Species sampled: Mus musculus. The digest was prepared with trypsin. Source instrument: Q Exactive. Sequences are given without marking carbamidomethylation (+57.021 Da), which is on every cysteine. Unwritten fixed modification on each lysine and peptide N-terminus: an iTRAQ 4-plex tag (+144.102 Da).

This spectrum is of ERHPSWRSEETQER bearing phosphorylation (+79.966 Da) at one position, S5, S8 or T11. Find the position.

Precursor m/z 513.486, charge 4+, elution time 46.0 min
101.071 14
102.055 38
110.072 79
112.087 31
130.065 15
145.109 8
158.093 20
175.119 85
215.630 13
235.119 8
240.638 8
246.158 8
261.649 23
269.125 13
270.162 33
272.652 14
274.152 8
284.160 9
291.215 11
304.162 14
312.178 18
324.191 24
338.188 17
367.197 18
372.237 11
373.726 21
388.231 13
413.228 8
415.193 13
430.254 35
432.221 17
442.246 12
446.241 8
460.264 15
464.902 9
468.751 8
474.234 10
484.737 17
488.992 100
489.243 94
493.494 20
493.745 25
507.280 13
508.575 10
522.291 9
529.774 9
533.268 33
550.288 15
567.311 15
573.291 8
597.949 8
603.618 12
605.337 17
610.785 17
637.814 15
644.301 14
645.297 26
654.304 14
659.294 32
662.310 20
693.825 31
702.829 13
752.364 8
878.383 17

Ion(s) y9^2 at 610.785 and y7 at 878.383: match for S5, no match for S8. Ion evidence (y4 at 533.268, y9^2 at 610.785 and y5 at 662.310) fits S5, not T11. So it is S5: ERHPS[+79.9663]WRSEETQER.

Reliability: high, 95%
Peak identities:
488.992: p-98^4
489.243: p-98^4 13C
175.119: y1
110.072: immonium H
102.055: immonium E
430.254: b2
533.268: y4
112.087: immonium R-17
693.825: y11-98^2
645.297: y10-98^2
158.093: y1-17
662.310: y5
367.197: b5-98^2
432.221: y3
610.785: y9^2
878.383: y7
567.311: b3
550.288: b3-17
644.301: y5-18
101.071: immonium Q
304.162: y2
415.193: y3-17
215.630: b2^2
284.160: b3^2
145.109: whole tag
235.119: internal HP
413.228: b2-17
274.152: b1
246.158: a1